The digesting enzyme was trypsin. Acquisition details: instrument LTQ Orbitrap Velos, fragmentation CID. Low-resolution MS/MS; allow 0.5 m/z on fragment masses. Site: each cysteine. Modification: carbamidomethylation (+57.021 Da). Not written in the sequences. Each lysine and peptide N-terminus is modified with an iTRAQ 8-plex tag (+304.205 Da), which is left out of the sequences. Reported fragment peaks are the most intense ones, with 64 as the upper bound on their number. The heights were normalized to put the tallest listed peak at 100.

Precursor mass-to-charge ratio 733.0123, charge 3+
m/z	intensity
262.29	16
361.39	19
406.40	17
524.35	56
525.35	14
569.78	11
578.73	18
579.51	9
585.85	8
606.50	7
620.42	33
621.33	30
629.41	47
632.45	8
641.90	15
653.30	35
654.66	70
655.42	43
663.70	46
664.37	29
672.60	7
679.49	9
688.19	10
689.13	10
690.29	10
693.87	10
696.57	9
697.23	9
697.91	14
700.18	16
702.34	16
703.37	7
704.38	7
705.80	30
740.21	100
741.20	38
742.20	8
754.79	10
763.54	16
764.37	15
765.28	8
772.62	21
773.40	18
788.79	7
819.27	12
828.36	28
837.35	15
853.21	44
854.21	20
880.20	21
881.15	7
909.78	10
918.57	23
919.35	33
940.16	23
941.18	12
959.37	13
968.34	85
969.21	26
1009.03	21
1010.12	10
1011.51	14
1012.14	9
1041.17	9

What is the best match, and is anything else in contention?
* TSQSGDEM(ox)TSLSEYVSR, 99%

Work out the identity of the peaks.
y4+ at 524.35; y5+ at 653.30; y6+ at 740.21; y7+ at 853.21; y8+ at 940.16; y14++ at 788.79; b6+ at 880.20; b8++ at 578.73; b9++ at 629.41; b10++ at 672.60; b12++ at 772.62; b13++ at 837.35; b14++ at 919.35; b15++ at 968.34; b16++ at 1012.14; y10-H2O++ at 585.85; b8-H2O++ at 569.78; b9-H2O++ at 620.42; b10-H2O++ at 663.70; b13-H2O++ at 828.36; b15-H2O++ at 959.37; y4+ isotope at 525.35; y6+ isotope at 741.20; y7+ isotope at 854.21; b6+ isotope at 881.15; y8+ isotope at 941.18